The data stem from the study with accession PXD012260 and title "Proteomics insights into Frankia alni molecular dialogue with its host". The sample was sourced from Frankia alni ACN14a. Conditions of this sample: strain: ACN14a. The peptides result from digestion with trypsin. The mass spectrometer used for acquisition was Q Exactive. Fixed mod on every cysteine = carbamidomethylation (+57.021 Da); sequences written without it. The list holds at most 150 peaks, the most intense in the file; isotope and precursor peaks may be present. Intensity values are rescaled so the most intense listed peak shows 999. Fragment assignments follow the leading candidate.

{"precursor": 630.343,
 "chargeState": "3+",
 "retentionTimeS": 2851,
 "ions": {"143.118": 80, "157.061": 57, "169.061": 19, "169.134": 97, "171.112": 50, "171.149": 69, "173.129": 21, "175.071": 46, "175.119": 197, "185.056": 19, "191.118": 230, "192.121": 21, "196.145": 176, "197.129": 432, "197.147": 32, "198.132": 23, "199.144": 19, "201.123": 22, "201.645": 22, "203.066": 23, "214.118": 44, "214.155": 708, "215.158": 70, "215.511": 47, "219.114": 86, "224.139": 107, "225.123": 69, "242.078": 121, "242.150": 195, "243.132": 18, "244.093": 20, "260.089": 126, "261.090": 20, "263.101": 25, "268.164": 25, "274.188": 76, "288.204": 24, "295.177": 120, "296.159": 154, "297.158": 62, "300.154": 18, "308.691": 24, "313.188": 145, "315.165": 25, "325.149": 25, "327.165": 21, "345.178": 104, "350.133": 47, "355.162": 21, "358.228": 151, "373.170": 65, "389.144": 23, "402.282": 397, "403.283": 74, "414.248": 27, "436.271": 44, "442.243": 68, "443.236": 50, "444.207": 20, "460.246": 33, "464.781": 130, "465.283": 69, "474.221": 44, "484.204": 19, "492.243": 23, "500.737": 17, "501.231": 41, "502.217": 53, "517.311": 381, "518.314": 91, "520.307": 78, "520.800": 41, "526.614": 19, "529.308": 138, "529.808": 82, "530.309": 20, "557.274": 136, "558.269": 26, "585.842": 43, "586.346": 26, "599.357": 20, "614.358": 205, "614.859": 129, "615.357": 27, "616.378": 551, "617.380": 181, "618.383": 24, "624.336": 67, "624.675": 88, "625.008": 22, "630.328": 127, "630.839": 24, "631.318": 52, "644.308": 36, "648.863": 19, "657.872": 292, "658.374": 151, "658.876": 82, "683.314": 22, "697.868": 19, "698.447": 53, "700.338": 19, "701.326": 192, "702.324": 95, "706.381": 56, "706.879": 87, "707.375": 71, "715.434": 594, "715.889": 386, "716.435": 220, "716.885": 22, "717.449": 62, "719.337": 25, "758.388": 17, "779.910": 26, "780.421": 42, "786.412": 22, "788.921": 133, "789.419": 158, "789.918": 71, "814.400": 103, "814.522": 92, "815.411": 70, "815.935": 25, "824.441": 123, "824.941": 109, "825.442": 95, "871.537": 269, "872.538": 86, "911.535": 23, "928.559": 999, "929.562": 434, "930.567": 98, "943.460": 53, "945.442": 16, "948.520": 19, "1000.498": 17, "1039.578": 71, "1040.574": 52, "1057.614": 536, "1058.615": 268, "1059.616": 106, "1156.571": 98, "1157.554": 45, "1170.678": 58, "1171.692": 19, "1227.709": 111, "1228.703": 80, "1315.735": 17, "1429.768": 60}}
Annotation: 175.119 (y1) | 274.188 (y2) | 402.282 (y3) | 201.645 (y3++) | 517.311 (y4) | 616.378 (y5) | 308.691 (y5++) | 358.228 (y6++) | 814.522 (y7) | 871.537 (y8) | 436.271 (y8++) | 928.559 (y9) | 464.781 (y9++) | 529.308 (y10++) | 1170.678 (y11) | 585.842 (y11++) | 1227.709 (y12) | 614.358 (y12++) | 657.872 (y13++) | 1429.768 (y14) | 788.921 (y15++) | 824.441 (y16++) | 242.150 (b2) | 313.188 (b3) | 719.337 (b7) | 599.357 (y5-NH3) | 911.535 (y9-NH3) | 648.863 (y13-H2O++) | 706.381 (y14-H2O++) | 706.879 (y14-NH3++) | 779.910 (y15-H2O++) | 224.139 (b2-H2O) | 225.123 (b2-NH3) | 295.177 (b3-H2O) | 296.159 (b3-NH3) | 442.243 (b4-H2O) | 557.274 (b5-H2O) | 644.308 (b6-H2O) | 701.326 (b7-H2O) | 943.460 (b9-H2O) | 1156.571 (b12-H2O) | 1157.554 (b12-NH3) | 214.155 (a2) | 624.336 (precursor-H2O+++) | 143.118 (internal GL-CO) | 171.112 (internal GL) | 171.149 (internal VV-CO) | 175.071 (internal N[Deamidated]S-CO) | 185.056 (internal N[Deamidated]S-H2O) | 191.118 (internal AF-CO) | 199.144 (internal VV) | 203.066 (internal N[Deamidated]S) | 214.118 (internal GGV) | 219.114 (internal AF) | 242.078 (internal N[Deamidated]SG-H2O) | 243.132 (internal LE) | 244.093 (internal EGG) | 260.089 (internal N[Deamidated]SG) | 263.101 (internal FN[Deamidated]) | 300.154 (internal GLE) | 350.133 (internal FN[Deamidated]S) | 373.170 (internal N[Deamidated]SGL) | 192.121 (internal AF-CO iso1) | 215.158 (a2 iso1) | 261.090 (internal N[Deamidated]SG iso1) | 403.283 (y3 iso1) | 465.283 (y9++ iso1) | 518.314 (y4 iso1) | 529.808 (y10++ iso1) | 530.309 (y10++ iso2) | 586.346 (y11++ iso1) | 614.859 (y12++ iso1) | 615.357 (y12++ iso2) | 617.380 (y5 iso1) | 618.383 (y5 iso2) | 624.675 (precursor-H2O+++ iso1) | 625.008 (precursor-H2O+++ iso2) | 658.374 (y13++ iso1) | 658.876 (y13++ iso2) | 702.324 (b7-H2O iso1) | 707.375 (y14-NH3++ iso1) | 789.419 (y15++ iso1) | 789.918 (y15++ iso2) | 824.941 (y16++ iso1) | 825.442 (y16++ iso2) | 872.538 (y8 iso1) | 929.562 (y9 iso1) | 930.567 (y9 iso2) | 1171.692 (y11 iso1) | 1228.703 (y12 iso1)
Shortlist:
1. QIAFN[Deamidated]SGLEGGVVVDKVR (confidence 0.99)
Chemical formula: C83H137N23O27
Calculated mass: 1888.0054 Da
Share of listed intensity explained: 69%
Precursor neutral mass: 1888.007 Da